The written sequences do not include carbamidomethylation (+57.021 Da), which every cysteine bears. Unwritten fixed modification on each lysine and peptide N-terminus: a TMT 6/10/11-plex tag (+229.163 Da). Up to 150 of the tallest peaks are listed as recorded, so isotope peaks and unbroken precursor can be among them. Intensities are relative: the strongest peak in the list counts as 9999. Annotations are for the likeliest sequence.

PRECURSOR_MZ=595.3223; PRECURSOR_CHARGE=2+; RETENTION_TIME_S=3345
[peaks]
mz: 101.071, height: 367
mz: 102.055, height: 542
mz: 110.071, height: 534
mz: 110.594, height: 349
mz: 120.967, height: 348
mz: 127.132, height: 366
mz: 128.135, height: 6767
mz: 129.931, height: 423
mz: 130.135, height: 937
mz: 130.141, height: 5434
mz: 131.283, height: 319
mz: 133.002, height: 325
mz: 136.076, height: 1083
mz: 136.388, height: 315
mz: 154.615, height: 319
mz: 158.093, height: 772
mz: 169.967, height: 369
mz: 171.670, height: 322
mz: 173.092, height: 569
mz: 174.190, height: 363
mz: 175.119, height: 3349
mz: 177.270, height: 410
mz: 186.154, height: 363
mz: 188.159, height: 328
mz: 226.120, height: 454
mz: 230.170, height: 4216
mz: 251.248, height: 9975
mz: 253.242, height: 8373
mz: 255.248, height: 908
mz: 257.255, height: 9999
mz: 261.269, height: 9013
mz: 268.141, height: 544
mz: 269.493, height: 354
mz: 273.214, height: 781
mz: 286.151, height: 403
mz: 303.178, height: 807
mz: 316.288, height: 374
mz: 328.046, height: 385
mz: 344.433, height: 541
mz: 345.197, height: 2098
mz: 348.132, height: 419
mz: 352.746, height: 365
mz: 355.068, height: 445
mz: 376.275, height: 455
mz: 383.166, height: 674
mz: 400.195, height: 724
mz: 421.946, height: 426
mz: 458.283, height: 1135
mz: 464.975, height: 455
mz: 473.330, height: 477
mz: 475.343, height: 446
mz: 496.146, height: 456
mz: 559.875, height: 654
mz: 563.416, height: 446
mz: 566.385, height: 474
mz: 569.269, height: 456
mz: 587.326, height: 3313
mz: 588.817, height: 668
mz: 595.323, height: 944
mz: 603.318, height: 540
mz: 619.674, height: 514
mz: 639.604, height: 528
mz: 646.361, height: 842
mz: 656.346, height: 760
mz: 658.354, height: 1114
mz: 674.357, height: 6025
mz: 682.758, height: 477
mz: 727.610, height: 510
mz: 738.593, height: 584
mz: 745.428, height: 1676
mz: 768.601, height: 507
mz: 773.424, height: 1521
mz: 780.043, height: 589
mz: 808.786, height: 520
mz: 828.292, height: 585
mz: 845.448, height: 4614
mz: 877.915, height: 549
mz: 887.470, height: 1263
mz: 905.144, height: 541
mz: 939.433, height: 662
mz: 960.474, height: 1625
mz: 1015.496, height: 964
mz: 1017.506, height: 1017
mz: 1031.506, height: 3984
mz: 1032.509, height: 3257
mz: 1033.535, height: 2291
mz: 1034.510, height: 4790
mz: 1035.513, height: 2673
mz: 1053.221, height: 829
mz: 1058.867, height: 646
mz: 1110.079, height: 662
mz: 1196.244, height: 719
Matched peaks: 175.119 -> y1; 303.178 -> y2; 603.318 -> y5; 845.448 -> y7; 345.197 -> b1; 458.283 -> b2; 587.326 -> b3; 674.357 -> b4; 773.424 -> b5; 887.470 -> b6; 158.093 -> y1-NH3; 286.151 -> y2-NH3; 400.195 -> y3-NH3; 656.346 -> b4-H2O; 646.361 -> a4; 745.428 -> a5; 595.323 -> parent++; 101.071 -> imm. Q; 102.055 -> imm. E; 230.170 -> cleaved tag; 127.132 -> reporter ion; 128.135 -> reporter ion; 130.135 -> reporter ion; 130.141 -> reporter ion
Best hit: DIESVNQR
Posterior probability: 99%
Modified residues: only the fixed ones | Formula: C46[13C]4H85N14[15N]O18 | Monoisotopic mass: 1188.6302 Da | Precursor error: -0.1 ppm | Bond coverage: 7 of 7 | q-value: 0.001 | Observed mass: 1188.630 Da

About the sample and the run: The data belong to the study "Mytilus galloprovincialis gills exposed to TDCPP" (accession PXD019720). The sample derives from Mytilus galloprovincialis. Experimental condition: run type: fraction series; material: gills; mixed conditions: control, solvent control (acetone) and TDCPP 10 µg/L at 7 and 28 days; extract: high pH reversed-phase peptide fraction; fraction: fraction 1. Protein digestion was performed with trypsin. Instrument: LTQ Orbitrap Elite.